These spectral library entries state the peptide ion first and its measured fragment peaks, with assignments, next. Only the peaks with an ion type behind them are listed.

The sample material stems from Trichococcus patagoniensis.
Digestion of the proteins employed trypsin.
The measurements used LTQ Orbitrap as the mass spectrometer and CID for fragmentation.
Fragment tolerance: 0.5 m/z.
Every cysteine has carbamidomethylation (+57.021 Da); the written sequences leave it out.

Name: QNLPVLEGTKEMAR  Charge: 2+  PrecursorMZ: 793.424
[
356.02 ... 9 b3
377.16 ... 5 y3
506.22 ... 6 y4
615.65 ... 15 y11 2+
672.29 ... 21 y12 2+
777.28 ... 10 b7-NH3
784.42 ... 100 precursor-H2O 2+
921.30 ... 19 y8
1034.50 ... 17 y9
1230.54 ... 61 y11
1231.43 ... 11 y11 iso1
]
ID confidence: high

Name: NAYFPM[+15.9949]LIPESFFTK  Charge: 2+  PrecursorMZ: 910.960
[
348.97 ... 17 b3
496.02 ... 18 b4
629.04 ... 2 y5
663.16 ... 30 y11 2+
736.95 ... 16 y12 2+
818.12 ... 11 y13 2+
836.16 ... 4 b7-NH3
855.27 ... 61 y7
856.33 ... 16 y7 iso1
949.28 ... 18 b8-NH3
966.37 ... 40 b8
967.29 ... 2 b8 iso1
968.22 ... 12 y8
969.27 ... 5 y8 iso1
1192.33 ... 5 b10
1325.41 ... 100 y11
1326.36 ... 47 y11 iso1
1408.37 ... 3 b12-H2O
1472.43 ... 18 y12
1473.47 ... 9 y12 iso1
1674.62 ... 3 b14
]
ID confidence: high

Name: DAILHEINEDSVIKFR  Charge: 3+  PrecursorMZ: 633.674
[
375.43 ... 63 y6 2+
497.55 ... 32 y8 2+
571.71 ... 64 y14 3+
575.85 ... 18 b10 2+ or b15 3+
675.52 ... 51 y11 2+
725.82 ... 19 b13 2+
744.03 ... 100 y12 2+
800.38 ... 81 y13 2+
1150.38 ... 32 b10
]
ID confidence: high

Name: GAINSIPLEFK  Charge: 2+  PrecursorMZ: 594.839
[
426.08 ... 11 b5-NH3
474.23 ... 36 y8 2+
530.56 ... 33 y9 2+
556.28 ... 40 b6
566.25 ... 9 y10 2+
585.99 ... 55 precursor-H2O 2+
633.33 ... 100 y5
746.31 ... 28 y6
766.18 ... 8 b8
815.40 ... 13 y7-H2O
947.69 ... 10 y8
]
ID confidence: high